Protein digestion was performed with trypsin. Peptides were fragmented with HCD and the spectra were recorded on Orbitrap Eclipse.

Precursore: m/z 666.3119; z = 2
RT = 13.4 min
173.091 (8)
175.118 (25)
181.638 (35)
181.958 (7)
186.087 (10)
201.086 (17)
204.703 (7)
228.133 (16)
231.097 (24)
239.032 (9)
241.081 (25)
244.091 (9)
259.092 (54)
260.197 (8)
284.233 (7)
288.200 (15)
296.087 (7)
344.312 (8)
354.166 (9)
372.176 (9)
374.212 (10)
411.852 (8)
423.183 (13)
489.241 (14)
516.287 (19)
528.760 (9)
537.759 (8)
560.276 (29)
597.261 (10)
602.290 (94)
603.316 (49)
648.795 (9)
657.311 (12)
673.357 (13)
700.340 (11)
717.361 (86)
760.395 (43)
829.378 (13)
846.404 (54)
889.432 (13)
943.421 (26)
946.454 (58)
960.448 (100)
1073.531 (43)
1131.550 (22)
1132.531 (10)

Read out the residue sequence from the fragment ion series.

The uncharged mass of the precursor at m/z 666.3119 (2+) is 1330.609 Da.

y series, read from the C-terminus, beginning at water plus a proton (19.018):
y1 175.118: +156.100 = R
y2 288.200: +113.082 = L/I
y4 516.287: +228.087 = tentatively M + P, or N + N, order unknown
y5 603.316: +87.029 = S
y6 717.361: +114.045 = N
y7 846.404: +129.043 = E
y8 960.448: +114.044 = N
y9 1073.531: +113.083 = L/I
From the final y ion to the full peptide (MH+): 258.09 = tentatively E + E

In the b series, reading runs from the N-terminus and begins at a proton (1.007):
b2 259.092: +258.085 = tentatively E + E
b3 372.176: +113.084 = L/I

What the steps support is <258.085>LNENS<228.087>LR; they leave the rest open. I and L are not distinguished.

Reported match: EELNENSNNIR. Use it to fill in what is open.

- EE: calculated 258.085, observed 258.085
- NN: calculated 228.086, observed 228.087
Peptide mass: 1330.611 Da (calculated).

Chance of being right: 99%
Interpreted peaks:
m/z 175.12: y(1)
m/z 228.13: internal-LN
m/z 231.10: a(2)
m/z 241.08: b(2)-H2O
m/z 244.09: internal-NE
m/z 259.09: b(2)
m/z 288.20: y(2)
m/z 354.17: b(3)-H2O
m/z 372.18: b(3)
m/z 516.29: y(4)
m/z 528.76: y(9)-NH3++
m/z 603.32: y(5)
m/z 657.31: parent-H2O++
m/z 700.34: y(6)-NH3
m/z 717.36: y(6)
m/z 829.38: y(7)-NH3
m/z 846.40: y(7)
m/z 943.42: y(8)-NH3
m/z 960.45: y(8)
m/z 1073.53: y(9)